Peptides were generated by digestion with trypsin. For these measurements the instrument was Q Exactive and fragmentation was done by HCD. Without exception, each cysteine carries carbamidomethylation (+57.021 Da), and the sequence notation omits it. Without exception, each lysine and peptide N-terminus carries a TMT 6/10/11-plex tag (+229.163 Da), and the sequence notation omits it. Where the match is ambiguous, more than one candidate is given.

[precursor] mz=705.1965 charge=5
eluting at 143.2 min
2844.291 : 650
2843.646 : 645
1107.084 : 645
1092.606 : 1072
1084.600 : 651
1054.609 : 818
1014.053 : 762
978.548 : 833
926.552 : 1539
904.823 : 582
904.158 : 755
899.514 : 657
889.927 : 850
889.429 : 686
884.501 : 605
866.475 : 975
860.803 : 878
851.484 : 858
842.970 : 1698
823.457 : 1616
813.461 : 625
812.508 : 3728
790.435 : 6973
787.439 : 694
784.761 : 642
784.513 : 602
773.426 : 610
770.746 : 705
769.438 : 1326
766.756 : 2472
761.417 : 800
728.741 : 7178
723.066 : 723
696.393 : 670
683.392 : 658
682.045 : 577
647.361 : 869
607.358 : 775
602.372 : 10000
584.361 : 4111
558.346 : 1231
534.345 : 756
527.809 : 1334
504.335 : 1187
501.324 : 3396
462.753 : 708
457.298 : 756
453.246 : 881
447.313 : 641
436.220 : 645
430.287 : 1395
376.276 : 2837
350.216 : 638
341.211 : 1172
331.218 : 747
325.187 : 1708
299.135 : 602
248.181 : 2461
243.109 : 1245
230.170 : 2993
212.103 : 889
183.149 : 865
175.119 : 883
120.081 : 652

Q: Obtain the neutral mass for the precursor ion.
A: Evaluating 5 × (m/z − 1.00728) gives 3520.946 Da.

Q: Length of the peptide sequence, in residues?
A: Its length is 29 residues.

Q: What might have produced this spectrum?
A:
* TVATPLNQVANPNSAIFGGARPREEVVQK (confident, 99%)

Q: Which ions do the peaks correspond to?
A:
F immonium 120.081
int(NP) 212.103
whole tag 230.170
int(NQ) 243.109
int(PNS) 299.135
int(PLN) 325.187
b(1) 331.218
y(1) 376.276
b(2) 430.287
int(PLNQ) 453.246
b(3) 501.324
y(2) 504.335
b(4)-H2O 584.361
b(4) 602.372
y(8)++ 607.358
y(17)+++ 696.393
y(18)+++ 728.741
y(19)+++ 766.756
y(12)-NH3++ 769.438
a(6) 784.513
y(20)+++ 790.435
b(6) 812.508
y(21)+++ 823.457
y(13)-NH3++ 842.970
y(13)++ 851.484
y(14)-NH3++ 899.514
y(23)+++ 904.158
b(7) 926.552
y(16)-NH3++ 978.548
b(8) 1054.609
y(18)++ 1092.606

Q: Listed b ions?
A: b1, b2, b3, b4, b6, b7 and b8.

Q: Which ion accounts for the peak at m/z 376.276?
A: The ion y(1) accounts for m/z 376.276: the last residue (K), charge 1+.